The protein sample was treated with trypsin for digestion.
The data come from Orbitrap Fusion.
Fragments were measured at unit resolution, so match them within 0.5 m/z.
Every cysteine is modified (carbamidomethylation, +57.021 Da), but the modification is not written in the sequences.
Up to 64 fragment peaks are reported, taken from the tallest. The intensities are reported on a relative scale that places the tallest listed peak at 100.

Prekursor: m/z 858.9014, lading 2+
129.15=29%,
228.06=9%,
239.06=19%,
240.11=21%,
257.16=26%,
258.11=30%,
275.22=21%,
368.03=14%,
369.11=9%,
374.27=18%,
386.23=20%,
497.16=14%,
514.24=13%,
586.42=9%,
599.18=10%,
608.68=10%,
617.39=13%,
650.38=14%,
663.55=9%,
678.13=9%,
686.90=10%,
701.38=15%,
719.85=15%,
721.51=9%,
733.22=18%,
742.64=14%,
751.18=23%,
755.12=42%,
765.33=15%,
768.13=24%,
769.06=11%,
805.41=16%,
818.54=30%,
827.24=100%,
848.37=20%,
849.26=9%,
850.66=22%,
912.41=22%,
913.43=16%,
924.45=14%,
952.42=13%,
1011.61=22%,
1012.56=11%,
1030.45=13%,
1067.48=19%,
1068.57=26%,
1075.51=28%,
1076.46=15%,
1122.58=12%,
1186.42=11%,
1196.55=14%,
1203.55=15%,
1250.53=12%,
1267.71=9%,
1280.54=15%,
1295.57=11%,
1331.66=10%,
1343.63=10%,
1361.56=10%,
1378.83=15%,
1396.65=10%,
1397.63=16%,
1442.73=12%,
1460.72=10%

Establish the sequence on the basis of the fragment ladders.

With m/z 858.9014 and charge 2+, the precursor has a neutral mass of 1715.788 Da.

y fragments, read from the C-terminus, starting with one water and one proton (19.018):
y2 275.22: +256.20 = maybe K/Q + K/Q
y3 374.27: +99.05 = V
y5 650.38: +276.11 = a gap consistent with E + F, or E + M(+15.99), or L/I + Y
y6 765.33: +114.95 = D
y7 912.41: +147.08 = F
y8 1075.51: +163.10 = Y
y9 1203.55: +128.04 = K/Q
y10 1331.66: +128.11 = K/Q
y11 1460.72: +129.06 = E
Gap between the last y ion and the whole peptide (MH+): 256.08 = maybe K/Q + K/Q

b-ion series, N-terminus onward, starting at 1.007 (a proton):
b2 257.16: +256.15 = maybe K/Q + K/Q
b3 386.23: +129.07 = E
b4 514.24: +128.01 = K/Q
b6 805.41: +291.17 = a gap consistent with C(+57.02) + M, or K/Q + Y
b7 952.42: +147.01 = F
b8 1067.48: +115.06 = D
b9 1196.55: +129.07 = E
b10 1343.63: +147.08 = maybe F, or M(+15.99)
b11 1442.73: +99.10 = V
What is left from the last b ion to MH+ less water: 256.05 = maybe K/Q + K/Q

Result: {256.15}E(K/Q)(K/Q)YFDE{147.08}V{256.20}, incomplete where a mass is shown.

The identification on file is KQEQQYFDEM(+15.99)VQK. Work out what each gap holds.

The gap of 256.15 is KQ, calculated 256.154.
The gap of 147.08 is M(+15.99), calculated 147.035.
The gap of 256.20 is QK, calculated 256.154.
Its calculated mass is 1715.782 Da, and the precursor gives 1715.788.

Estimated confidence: secure
Peaks accounted for: y2+ +QK at 275.22, y3+ +V at 374.27, y5+ +EM(+15.99) at 650.38, y6+ +D at 765.33, y7+ +F at 912.41, y8+ +Y at 1075.51, y9+ +Q at 1203.55, y10+ +Q at 1331.66, y11+ +E at 1460.72, b2+ +KQ at 257.16, b3+ +E at 386.23, b4+ +Q at 514.24, b6+ +QY at 805.41, b7+ +F at 952.42, b8+ +D at 1067.48, b9+ +E at 1196.55, b10+ +M(+15.99) at 1343.63, b11+ +V at 1442.73, y1-H2O+ at 129.15, y2-NH3+ at 258.11, b2-NH3+ at 240.11, b4-NH3+ at 497.16, a7+ at 924.45, y7+ M+1 at 913.43, y8+ M+1 at 1076.46